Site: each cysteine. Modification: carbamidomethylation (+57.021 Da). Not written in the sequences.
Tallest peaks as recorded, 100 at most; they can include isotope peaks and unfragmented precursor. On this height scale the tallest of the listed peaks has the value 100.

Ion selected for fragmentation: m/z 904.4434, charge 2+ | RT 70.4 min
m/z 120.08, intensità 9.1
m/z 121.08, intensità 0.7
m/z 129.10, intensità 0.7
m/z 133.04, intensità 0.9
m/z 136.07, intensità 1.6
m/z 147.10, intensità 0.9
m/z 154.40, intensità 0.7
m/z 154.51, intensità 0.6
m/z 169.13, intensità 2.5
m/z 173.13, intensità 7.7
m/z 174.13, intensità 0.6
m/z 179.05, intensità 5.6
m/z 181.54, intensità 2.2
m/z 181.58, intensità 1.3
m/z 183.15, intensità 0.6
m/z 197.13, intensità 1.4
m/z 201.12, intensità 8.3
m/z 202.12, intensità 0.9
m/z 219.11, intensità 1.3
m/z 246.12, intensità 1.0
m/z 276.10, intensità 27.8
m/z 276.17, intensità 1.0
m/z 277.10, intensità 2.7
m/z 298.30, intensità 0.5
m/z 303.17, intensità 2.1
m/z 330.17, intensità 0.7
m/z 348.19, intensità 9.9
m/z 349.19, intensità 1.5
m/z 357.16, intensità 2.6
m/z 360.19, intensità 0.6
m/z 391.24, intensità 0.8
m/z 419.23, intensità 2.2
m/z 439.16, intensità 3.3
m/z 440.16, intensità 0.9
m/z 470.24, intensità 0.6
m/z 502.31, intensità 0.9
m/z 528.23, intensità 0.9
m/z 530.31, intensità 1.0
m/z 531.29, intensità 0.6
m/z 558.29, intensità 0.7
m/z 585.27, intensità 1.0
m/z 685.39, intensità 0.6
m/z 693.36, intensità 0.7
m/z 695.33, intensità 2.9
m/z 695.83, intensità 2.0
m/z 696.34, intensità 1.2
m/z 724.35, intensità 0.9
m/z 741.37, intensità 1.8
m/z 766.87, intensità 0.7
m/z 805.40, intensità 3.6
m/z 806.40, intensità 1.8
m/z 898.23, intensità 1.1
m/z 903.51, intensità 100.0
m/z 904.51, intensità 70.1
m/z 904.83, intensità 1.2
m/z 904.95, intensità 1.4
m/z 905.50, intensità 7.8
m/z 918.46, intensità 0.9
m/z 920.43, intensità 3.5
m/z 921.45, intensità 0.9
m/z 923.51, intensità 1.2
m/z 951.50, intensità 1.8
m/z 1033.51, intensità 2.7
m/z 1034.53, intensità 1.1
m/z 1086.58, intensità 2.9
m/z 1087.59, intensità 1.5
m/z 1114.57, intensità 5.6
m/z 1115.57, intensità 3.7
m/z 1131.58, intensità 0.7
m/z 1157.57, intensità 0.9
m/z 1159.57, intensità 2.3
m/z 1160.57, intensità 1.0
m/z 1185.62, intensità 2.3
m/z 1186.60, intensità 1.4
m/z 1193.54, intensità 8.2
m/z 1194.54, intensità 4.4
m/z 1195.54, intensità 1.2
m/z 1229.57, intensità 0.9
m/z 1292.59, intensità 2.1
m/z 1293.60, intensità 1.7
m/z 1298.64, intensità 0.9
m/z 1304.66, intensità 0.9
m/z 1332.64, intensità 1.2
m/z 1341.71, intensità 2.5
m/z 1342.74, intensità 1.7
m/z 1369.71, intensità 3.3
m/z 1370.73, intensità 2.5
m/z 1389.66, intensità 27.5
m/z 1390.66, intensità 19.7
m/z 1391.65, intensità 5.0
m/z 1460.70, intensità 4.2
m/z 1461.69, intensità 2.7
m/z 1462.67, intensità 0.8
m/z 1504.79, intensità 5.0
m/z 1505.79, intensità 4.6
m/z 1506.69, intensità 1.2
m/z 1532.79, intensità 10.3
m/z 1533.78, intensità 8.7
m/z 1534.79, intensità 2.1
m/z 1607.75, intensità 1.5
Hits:
* SLFAPVCLDRPIYPC 99%
Chemical formula: C82H126N20O22S2
Precursor error: -4.1 ppm
Bonds covered: 12 of 14
Neutral mass: 1806.872 Da
Order not shown by the fragments: S1-L2, P11-I12
Peak assignments:
120.08: Imm-F
121.08: Imm-F isotope
133.04: Imm-C(cam)
136.07: Imm-Y
169.13: int PV-CO
173.13: a2
174.13: a2 isotope
179.05: y1
197.13: int PV
201.12: b2
202.12: b2 isotope
219.11: int FA
276.10: y2
277.10: y2 isotope
330.17: b3-H2O
348.19: b3
349.19: b3 isotope
419.23: b4
439.16: y3
440.16: y3 isotope
470.24: int PVCL
585.27: int PVCLD
695.33: y11^2+
695.83: y11^2+ isotope
805.40: y6
806.40: y6 isotope
920.43: y7
1033.51: y8
1159.57: b10
1160.57: b10 isotope
1193.54: y9
1194.54: y9 isotope
1195.54: y9 2nd isotope
1292.59: y10
1293.60: y10 isotope
1369.71: b12
1370.73: b12 isotope
1389.66: y11
1390.66: y11 isotope
1460.70: y12
1461.69: y12 isotope
1504.79: a13
1505.79: a13 isotope
1532.79: b13
1533.78: b13 isotope
1534.79: b13 2nd isotope
1607.75: y13

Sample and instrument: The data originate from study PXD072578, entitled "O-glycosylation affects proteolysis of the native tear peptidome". Organism: Homo sapiens. Endogenous (native) tear fluid peptides were profiled to characterise circulating O-glycopeptides and how O-glycan proximity affects proteolytic cleavage. Tear fluid from two individual donors and one pooled sample was analysed label-free without enzymatic digestion. Conditions of this sample: material: tear fluid; extract: endogenous peptides (10 kDa filtrate). Undigested sample; no protease applied. Instrument and fragmentation method: Orbitrap Eclipse, HCD.